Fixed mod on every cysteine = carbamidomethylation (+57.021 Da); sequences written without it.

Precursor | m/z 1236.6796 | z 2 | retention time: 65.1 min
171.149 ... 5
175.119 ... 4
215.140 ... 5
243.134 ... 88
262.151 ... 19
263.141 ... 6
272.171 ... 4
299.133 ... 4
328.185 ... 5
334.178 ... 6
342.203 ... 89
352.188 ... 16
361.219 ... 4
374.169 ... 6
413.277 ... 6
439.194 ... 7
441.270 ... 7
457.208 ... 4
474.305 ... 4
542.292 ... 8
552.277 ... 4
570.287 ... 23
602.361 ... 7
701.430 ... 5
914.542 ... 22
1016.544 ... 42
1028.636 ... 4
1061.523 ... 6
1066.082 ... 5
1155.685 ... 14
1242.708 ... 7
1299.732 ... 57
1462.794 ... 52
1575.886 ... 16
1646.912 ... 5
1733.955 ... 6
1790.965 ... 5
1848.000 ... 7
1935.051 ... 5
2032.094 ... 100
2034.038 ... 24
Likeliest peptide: IEVVPSGGSALYGSGALGGVVQLVSR
Estimated probability: 99%
Elemental formula: C109H182N30O35 | Calculated mass: 2471.3384 Da | Mass error: +2.5 ppm | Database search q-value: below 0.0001 | Protein: TonB dependent receptor (MXAN_6716, Q1CXP0) | Observed mass: 2471.345 Da | Order not fixed by the main ion series: I1-E2, G15-L17, G18-V20
What each peak is: y(22) = 2032.09; b(3) = 342.20; b(2) = 243.13; y(14) = 1299.73; y(15) = 1462.79; y(22)++ = 1016.54; y(9) = 914.54; y(2) = 262.15; y(16) = 1575.89; y(12) = 1155.69; y(13) = 1242.71; y(5) = 602.36; b(4) = 441.27; y(20) = 1848.00; a(4) = 413.28; y(18) = 1733.96; LYG internal = 334.18; a(2) = 215.14; y(6) = 701.43; y(21) = 1935.05; y(23)++ = 1066.08; y(19) = 1790.97; y(17) = 1646.91; EVV internal = 328.19; y(1) = 175.12; y(3) = 361.22; y(4) = 474.31; PSGG internal = 299.13; PSGGSA internal = 457.21

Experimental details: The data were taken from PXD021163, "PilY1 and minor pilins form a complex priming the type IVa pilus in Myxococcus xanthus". Source organism: Myxococcus xanthus DK 1622. The sample: strain: DK1622 derivative. The protease here was trypsin. These spectra were measured on Q Exactive.